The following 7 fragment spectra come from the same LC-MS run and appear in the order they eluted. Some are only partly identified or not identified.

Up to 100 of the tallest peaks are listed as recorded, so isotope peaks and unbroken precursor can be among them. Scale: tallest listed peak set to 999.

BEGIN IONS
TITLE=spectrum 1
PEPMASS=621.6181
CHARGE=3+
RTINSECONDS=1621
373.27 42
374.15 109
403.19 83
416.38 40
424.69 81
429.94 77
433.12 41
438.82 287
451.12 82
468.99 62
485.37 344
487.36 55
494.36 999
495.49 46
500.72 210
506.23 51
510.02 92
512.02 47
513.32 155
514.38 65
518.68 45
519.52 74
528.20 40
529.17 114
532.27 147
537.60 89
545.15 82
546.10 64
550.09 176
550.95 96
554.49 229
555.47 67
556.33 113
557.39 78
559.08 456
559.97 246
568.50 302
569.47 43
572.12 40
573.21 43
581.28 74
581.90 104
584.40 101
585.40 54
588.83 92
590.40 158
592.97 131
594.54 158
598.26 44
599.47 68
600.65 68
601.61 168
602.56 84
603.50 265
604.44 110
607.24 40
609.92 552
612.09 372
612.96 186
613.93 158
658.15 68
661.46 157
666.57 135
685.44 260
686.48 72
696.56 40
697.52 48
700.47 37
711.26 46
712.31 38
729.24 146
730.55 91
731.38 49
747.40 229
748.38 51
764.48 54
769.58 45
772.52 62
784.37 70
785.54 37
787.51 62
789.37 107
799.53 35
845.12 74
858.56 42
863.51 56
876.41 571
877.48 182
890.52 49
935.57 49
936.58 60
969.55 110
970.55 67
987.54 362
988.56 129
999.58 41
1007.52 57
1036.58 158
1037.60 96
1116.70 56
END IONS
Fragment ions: b3-17 or b6^2+ (374.15); y3 (403.19); b7^2+ (438.82); y8-18^2+ (485.37); y8^2+ (494.36); b4 (506.23); y4 (532.27); y9^2+ (559.08); b10-18^2+ (592.97); y5 (661.46); b11^2+ (666.57); b6 (747.40); b6 isotope (748.38); y6 (789.37); b7 (876.41); b7 isotope (877.48); y7 (890.52); y8 (987.54); y8 isotope (988.56); y9 (1116.70)
Putative peptide: M(+15.99)KN(+0.98)DIQEPTQEEIDR (confidence 90%); M(+15.99)KNDIQ(+0.98)EPTQEEIDR (confidence 5%)
The doubt is over which residue is modified.
Mass error: -2.1 ppm; Residues whose order the peaks leave open: M1-D4, I5-Q6, I13-R15

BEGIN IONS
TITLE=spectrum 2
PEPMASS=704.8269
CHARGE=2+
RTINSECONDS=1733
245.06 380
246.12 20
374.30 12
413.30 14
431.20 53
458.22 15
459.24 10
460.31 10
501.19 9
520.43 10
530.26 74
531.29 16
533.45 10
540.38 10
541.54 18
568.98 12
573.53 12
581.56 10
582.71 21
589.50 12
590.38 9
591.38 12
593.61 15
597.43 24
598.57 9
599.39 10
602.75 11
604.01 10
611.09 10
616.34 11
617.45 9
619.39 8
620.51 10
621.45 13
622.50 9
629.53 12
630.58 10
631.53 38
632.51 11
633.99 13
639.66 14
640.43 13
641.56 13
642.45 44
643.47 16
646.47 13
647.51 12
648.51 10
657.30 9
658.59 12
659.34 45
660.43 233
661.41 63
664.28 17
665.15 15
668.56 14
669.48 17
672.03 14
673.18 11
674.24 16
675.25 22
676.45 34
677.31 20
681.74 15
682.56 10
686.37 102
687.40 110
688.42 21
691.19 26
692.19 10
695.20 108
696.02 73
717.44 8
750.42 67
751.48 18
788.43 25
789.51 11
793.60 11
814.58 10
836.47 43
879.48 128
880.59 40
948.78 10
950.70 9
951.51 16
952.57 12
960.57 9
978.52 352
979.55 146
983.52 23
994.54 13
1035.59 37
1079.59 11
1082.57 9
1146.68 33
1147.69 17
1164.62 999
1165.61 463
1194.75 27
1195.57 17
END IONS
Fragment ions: y2 (245.06); y4 (431.20); y5 (530.26); y5 isotope (531.29); y6 (659.34); b6 (750.42); b6 isotope (751.48); y7 (788.43); y7 isotope (789.51); b7 (879.48); b7 isotope (880.59); b8 (978.52); b8 isotope (979.55); b9 (1035.59); b10-18 (1146.68); b10-18 isotope (1147.69); b10 (1164.62); b10 isotope (1165.61)
Putative peptide: ITDKYEEVGEPE (confidence 99%)
Mass error: -0.9 ppm; Residues whose order the peaks leave open: I1-Y5, P11-E12

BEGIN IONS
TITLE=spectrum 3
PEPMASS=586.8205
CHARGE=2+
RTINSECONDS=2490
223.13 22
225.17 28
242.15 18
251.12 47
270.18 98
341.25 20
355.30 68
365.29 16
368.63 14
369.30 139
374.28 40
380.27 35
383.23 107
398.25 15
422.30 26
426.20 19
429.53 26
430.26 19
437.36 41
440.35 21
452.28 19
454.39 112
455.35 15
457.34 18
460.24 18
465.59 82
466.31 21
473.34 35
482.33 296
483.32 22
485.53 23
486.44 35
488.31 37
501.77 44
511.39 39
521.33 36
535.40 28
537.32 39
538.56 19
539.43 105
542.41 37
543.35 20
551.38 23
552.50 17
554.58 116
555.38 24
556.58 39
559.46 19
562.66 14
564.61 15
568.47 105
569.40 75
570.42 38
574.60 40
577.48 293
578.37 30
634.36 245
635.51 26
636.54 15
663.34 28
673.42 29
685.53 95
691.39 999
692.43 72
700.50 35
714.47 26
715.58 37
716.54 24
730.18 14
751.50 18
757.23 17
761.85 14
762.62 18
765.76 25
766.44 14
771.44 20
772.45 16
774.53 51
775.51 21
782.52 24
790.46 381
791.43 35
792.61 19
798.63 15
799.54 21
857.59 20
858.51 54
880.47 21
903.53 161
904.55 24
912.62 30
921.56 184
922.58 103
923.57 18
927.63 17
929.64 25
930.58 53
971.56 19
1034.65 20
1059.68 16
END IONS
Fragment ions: b3 (270.18); a4 (355.30); b4 (383.23); y4 (422.30); a5 (454.39); b5 (482.33); b5 isotope (483.32); a6 (511.39); y5 (537.32); b6 (539.43); y6 (634.36); y6 isotope (635.51); y7-18 (673.42); y7 (691.39); y7 isotope (692.43); y8 (790.46); y9 (903.53); y9 isotope (904.55)
Putative peptide: IGVLVGPN(+0.98)GSMK (confidence 98%)
Mass error: -0.6 ppm; Residues whose order the peaks leave open: I1-V3, G9-K12

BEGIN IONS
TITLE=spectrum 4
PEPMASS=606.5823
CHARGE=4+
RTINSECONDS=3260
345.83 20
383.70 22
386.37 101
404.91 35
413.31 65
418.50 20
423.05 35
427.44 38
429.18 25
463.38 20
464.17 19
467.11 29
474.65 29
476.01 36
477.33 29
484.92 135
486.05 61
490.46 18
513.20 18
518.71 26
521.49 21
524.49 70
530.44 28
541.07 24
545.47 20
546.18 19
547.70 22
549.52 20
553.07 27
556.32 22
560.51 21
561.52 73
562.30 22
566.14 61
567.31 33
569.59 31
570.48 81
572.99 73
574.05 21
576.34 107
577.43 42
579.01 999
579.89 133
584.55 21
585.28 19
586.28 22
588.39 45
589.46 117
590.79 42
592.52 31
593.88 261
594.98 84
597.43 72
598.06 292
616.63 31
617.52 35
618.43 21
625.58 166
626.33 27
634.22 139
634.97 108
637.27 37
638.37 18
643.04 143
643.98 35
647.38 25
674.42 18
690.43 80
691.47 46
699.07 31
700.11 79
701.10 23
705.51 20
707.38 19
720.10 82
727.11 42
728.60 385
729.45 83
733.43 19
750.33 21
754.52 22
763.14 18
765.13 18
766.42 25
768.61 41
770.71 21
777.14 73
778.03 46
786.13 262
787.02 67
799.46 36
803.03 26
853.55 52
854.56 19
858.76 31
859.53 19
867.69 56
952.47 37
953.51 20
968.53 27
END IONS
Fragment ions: y11^3+ (386.37); b4 (477.33); b8^2+ (484.92); b10^2+ or y11-17^2+ (570.48); b5 (576.34); b5 isotope (577.43); y11^2+ (579.01); b11-18^2+ (625.58); y12^2+ (643.04); b6 (690.43); b6 isotope (691.47); y14^2+ (728.60); y15^2+ (786.13); b7 (853.55); b7 isotope (854.56); b8 (968.53)
Putative peptide: LLHIVNYN(+0.98)GNQPEFALGKPIGK (confidence 95%)
Mass error: -0.3 ppm; Residues whose order the peaks leave open: L1-I4, G9-N10, P12-K22

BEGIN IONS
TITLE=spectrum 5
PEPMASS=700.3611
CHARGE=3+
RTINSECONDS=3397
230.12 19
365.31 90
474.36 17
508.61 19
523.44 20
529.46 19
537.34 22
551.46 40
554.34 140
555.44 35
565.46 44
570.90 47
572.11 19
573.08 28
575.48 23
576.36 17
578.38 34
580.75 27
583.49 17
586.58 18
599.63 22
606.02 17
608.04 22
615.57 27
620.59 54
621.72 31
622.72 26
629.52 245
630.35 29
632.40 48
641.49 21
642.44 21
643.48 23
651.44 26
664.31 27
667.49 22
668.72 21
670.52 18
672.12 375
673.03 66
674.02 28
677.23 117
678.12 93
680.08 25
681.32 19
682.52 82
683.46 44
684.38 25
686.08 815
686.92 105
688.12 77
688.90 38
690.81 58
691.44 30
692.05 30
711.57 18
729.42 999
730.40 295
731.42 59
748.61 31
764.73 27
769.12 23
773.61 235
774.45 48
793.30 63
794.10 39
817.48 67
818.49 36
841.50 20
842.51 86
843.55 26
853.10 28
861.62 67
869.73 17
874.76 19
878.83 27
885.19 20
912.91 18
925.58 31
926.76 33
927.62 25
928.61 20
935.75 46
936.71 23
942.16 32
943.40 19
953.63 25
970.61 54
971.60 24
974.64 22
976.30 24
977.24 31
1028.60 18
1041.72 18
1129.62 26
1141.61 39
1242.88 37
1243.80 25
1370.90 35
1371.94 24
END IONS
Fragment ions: y7^2+ (365.31); b5-17 (537.34); b5 (554.34); b5 isotope (555.44); b10^2+ (565.46); y5 (575.48); b11^2+ (629.52); y6 (632.40); b12-18^2+ or b12-17^2+ (677.23); b12^2+ (686.08); y7 (729.42); y7 isotope (730.40); y14^2+ (773.61); y8 (842.51); y8 isotope (843.55); y9 (970.61); y9 isotope (971.60); b10 (1129.62); b12 (1370.90); b12 isotope (1371.94)
Putative peptide: TKNPIPFEMAQIPGPEMAK (confidence 99%)
Mass error: +1.1 ppm; Residues whose order the peaks leave open: T1-I5, P6-A10, P15-K19

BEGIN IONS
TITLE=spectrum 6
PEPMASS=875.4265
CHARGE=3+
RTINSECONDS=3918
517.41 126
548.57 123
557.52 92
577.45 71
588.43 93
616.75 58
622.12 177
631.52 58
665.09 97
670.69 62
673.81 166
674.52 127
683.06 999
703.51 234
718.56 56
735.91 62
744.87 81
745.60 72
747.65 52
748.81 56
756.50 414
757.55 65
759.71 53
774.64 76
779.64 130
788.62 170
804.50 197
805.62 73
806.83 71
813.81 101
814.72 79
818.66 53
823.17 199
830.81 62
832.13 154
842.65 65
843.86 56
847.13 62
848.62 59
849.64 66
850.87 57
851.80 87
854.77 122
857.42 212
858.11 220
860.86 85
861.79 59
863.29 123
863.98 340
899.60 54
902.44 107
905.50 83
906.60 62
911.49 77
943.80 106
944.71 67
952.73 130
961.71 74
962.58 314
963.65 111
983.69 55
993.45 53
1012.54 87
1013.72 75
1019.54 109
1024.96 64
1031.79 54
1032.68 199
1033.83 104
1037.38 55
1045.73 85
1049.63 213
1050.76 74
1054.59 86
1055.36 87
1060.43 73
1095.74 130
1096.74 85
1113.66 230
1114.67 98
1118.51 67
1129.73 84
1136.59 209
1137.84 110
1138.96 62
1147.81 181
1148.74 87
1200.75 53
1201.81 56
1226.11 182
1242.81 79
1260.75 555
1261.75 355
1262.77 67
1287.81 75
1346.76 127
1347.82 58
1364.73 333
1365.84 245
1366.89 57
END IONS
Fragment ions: y4 (517.41); b11^2+ (557.52); y5 (588.43); b12-18^2+ (622.12); y13^2+ (683.06); y6 (703.51); b14^2+ (744.87); y14^2+ (756.50); b15-18^2+ (779.64); b15^2+ (788.62); y7 (804.50); y7 isotope (805.62); b16-18^2+ (823.17); b16^2+ (832.13); b17^2+ (860.86); b9 (899.60); y8 (905.50); b19-18^2+ (952.73); b19^2+ (961.71); y9 (962.58); y9 isotope (963.65); b10 (1012.54); b21-18^2+ (1045.73); y10 (1049.63); y10 isotope (1050.76); b21^2+ (1054.59); b11 (1113.66); b11 isotope (1114.67); y11 (1136.59); b22^2+ (1147.81); b12 (1260.75); b12 isotope (1261.75); y13-18 (1346.76); y13-18 isotope (1347.82); y13 (1364.73); y13 isotope (1365.84)
Putative peptide: LGALKGDDELTFPMSSGTTN(+0.98)AWGVR (confidence 98%)
Mass error: -0.4 ppm; Residues whose order the peaks leave open: L1-E9, P13-M14, G23-R25

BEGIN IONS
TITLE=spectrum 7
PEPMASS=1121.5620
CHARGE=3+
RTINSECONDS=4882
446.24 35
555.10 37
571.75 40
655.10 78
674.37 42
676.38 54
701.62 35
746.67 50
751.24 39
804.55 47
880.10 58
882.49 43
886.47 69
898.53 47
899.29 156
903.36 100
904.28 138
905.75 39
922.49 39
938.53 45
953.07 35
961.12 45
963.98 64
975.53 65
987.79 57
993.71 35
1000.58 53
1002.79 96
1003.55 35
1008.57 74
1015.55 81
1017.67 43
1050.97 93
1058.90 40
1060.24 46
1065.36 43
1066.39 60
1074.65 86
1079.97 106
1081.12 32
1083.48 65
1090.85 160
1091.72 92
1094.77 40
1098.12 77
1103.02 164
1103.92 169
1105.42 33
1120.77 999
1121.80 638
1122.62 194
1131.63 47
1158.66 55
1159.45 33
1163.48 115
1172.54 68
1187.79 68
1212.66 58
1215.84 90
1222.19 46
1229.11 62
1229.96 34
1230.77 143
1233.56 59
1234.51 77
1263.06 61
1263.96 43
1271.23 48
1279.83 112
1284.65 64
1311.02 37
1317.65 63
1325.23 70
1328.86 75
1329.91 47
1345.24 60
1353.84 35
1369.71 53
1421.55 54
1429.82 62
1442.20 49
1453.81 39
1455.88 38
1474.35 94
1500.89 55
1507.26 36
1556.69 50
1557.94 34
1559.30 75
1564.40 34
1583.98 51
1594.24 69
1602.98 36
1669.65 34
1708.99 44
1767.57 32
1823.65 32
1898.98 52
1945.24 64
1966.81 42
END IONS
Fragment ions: y8 (804.55); b17^2+ (904.28); y10 (1002.79); b20^2+ (1074.65); b10 (1090.85); b10 isotope (1091.72); b21^2+ (1103.02); b22^2+ (1131.63); y12 (1158.66); b11 (1187.79); y13 (1215.84); y25^2+ (1229.11); b24^2+ (1230.77); b25-18^2+ (1271.23); y14-18 (1311.02); y14 (1328.86); y14 isotope (1329.91); y15 (1442.20); b29^2+ (1474.35); y20 (1898.98)
Putative peptide: RDEAFLSSLAPNYGGN(+0.98)LDIIGGVVVESGDGALR (confidence 60%); RDEAFLSSLAPN(+0.98)YGGNLDIIGGVVVESGDGALR (confidence 25%)
The doubt is over which residue is modified.

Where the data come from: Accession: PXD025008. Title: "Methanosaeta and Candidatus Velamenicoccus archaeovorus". Experimental condition: run type: fraction series; organism: Methanosaeta and Candidatus Velamenicoccus archaeovorus (enrichment culture); material: cells; medium: methanogenic medium with limonene as carbon source; fraction: gel slice 10. Proteolysis was carried out with trypsin. Acquisition details: instrument LTQ Orbitrap Velos, fragmentation CID. Fragment m/z values are accurate only to about 0.5.